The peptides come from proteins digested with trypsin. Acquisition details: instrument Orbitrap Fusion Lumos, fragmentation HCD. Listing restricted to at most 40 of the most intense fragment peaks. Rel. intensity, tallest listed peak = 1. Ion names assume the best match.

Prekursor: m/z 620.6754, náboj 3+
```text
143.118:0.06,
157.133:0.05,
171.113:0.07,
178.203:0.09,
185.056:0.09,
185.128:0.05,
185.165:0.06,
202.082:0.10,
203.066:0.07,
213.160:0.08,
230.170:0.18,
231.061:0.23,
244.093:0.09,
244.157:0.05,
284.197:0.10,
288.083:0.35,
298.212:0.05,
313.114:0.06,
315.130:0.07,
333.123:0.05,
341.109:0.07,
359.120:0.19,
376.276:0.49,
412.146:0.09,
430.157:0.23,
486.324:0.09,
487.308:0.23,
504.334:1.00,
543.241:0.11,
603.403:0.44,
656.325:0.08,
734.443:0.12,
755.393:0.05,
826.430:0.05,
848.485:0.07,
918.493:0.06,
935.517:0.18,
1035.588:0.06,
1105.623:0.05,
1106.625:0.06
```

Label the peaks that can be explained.
504.334 is y2 | 376.276 is y1 | 603.403 is y3 | 288.083 is b3 | 430.157 is b5 | 487.308 is y2-NH3 | 231.061 is b2 | 359.120 is b4 | 935.517 is y6 | 230.170 is intact tag | 734.443 is y4 | 543.241 is b6 | 284.197 is LVA internal | 202.082 is SN internal | 412.146 is b5-H2O | 486.324 is y2-H2O | 244.093 is DGA internal | 656.325 is b7 | 213.160 is LV internal | 315.130 is DGAA internal | 848.485 is y5 | 171.113 is VA internal | 341.109 is b4-H2O | 203.066 is a2 | 185.165 is LV-CO internal | 143.118 is VA-CO internal | 918.493 is y6-NH3 | 1106.625 is y8 13C | 185.128 is AI internal | 333.123 is SNM internal | 298.212 is AIL internal | 755.393 is b8 | 1105.623 is y8 | 826.430 is b9 | 157.133 is AI-CO internal | 244.157 is y2-NH3(2+)

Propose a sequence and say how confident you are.
DDGAAILVAVSNMVQK[+229.1629] (99%)

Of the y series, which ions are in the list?
y1, y2, y3, y4, y5, y6 and y8.

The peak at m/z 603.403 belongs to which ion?
The signal at m/z 603.403 is annotated y3: the last 3 residues (VQK), charge 1+.

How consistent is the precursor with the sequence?
Theoretical m/z = 620.6748, thus error = +1.0 ppm.

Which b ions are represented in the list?
b2, b3, b4, b5, b6, b7, b8 and b9.